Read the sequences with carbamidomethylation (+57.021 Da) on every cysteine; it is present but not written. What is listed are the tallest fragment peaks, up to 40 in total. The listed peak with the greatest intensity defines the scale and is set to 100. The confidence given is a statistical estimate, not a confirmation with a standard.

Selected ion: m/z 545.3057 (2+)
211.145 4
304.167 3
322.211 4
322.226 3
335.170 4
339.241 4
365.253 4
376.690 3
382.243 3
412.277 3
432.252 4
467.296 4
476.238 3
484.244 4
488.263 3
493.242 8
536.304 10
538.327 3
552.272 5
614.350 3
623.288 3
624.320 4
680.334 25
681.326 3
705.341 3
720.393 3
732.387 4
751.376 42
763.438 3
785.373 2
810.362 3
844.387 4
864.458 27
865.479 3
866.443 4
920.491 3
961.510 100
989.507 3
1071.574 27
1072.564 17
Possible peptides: {"KPIAGAYVDR": 0.99}
Molecular formula: C49H80N14O14; Theoretical neutral mass: 1088.5978 Da; Precursor mass error: -0.9 ppm; Intensity explained: 63%; Bond coverage: 6 of 9; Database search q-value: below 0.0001; Measured neutral mass: 1088.597 Da; Order taken from the database: Y7-R10
Fragment ions:
ion	m/z
int PI	211.145
b3-NH3	322.211
b3	339.241
b5	467.296
precursor-H2O++	536.304
b6	538.327
y4	552.272
y6	680.334
y7	751.376
y8	864.458
y9	961.510

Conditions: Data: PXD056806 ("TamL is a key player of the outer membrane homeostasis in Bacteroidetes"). Sampled organism(s): Flavobacterium johnsoniae. Recorded for this sample: medium: CYE medium. Digest: trypsin. Analysis was carried out on timsTOF Pro.